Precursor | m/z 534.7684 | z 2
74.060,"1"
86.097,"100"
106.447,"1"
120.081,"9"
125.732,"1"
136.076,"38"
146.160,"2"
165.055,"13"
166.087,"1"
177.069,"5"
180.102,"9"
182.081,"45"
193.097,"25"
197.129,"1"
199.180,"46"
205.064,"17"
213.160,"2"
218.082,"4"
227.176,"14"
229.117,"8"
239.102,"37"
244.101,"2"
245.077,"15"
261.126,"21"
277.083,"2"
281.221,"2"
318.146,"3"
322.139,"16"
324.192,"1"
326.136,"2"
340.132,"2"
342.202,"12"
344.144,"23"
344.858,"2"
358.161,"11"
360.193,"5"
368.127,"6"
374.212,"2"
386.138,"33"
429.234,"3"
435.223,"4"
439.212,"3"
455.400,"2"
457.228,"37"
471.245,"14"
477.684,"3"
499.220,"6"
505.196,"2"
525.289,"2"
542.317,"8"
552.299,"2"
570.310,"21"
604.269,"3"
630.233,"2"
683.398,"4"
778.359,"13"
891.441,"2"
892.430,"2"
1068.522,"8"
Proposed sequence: ILDEVIM[Oxidation]GY
Chance of being right: 99%
Modified residues: oxidation on M7
Formula: C48H77N9O16S
Calculated mass: 1067.5209 Da
Intensity explained: 85%
From protein: Kinesin-like protein KIF11 (KIF11, P52732)
Protein positions: 89-97
Protein's organism: Homo sapiens
Precursor neutral mass: 1067.522 Da
Residues whose order the peaks leave open: none
Identified fragments:
86.097  immonium L/I
136.076  immonium Y
177.069  int(M[Oxidation]G-CO)
182.081  y1
199.180  a2
205.064  int(M[Oxidation]G)
213.160  int(VI)
227.176  b2
229.117  int(LD)
239.102  y2
245.077  int(DE)
261.126  int(IM[Oxidation])
318.146  int(IM[Oxidation]G)
322.139  y3-CH4SO
324.192  b3-H2O
326.136  int(DEV-H2O)
342.202  b3
344.144  int(DEV)
358.161  int(LDE)
360.193  int(VIM[Oxidation])
368.127  y3-H2O
386.138  y3
435.223  y4-CH4SO
457.228  int(LDEV)
471.245  b4
499.220  y4
542.317  a5
552.299  b5-H2O
570.310  b5
683.398  b6
778.359  y7-CH4SO
891.441  y8-CH4SO
1068.522  p

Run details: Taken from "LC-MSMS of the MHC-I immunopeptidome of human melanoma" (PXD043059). The specimen is from Homo sapiens. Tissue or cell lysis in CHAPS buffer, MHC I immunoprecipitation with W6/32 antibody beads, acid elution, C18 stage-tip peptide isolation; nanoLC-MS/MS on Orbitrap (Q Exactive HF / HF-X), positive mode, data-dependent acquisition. Recorded for this sample: extract: MHC class I immunoprecipitated peptides. Peptides analyzed as is, no protease digest.